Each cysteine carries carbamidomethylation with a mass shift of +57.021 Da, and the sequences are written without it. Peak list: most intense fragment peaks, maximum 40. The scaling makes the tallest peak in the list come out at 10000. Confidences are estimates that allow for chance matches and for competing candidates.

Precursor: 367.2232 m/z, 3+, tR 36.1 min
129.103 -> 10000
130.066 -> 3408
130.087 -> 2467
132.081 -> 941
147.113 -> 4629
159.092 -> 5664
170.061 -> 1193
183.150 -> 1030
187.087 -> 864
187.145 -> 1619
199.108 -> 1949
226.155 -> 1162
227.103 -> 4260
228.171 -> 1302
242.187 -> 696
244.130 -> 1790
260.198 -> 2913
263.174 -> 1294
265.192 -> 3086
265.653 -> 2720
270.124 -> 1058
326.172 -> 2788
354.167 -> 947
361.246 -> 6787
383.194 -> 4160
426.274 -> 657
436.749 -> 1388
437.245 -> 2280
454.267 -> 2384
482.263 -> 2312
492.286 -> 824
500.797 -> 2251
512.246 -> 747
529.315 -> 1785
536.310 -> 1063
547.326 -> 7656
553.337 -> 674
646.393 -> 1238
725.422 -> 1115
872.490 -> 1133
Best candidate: VKPEVWTLK
Confidence: high, 99%
Molecular formula: C53H86N12O13 | Theoretical neutral mass: 1098.6437 Da | Intensity explained: 73% | Protein match: Proteasome activator complex subunit 2 (PSME2, Q9UL46) | Location: 107-115 | Species: Homo sapiens | Order taken from the database: P3-E4
Peak identities: 147.113: y1, 260.198: y2, 361.246: y3, 547.326: y4, 646.393: y5, 872.490: y7, 436.749: y7^2, 500.797: y8^2, 228.171: b2, 454.267: b4, 553.337: b5, 129.103: y1-18, 130.087: y1-17, 242.187: y2-18, 529.315: y4-18, 265.653: y4-17^2, 492.286: y8-17^2, 437.245: b4-17, 536.310: b5-17, 426.274: a4, 199.108: int PE-28, 226.155: int KP, 227.103: int PE, 326.172: int PEV, 159.092: W immonium

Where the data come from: Species of origin: Homo sapiens. Fragmented by HCD.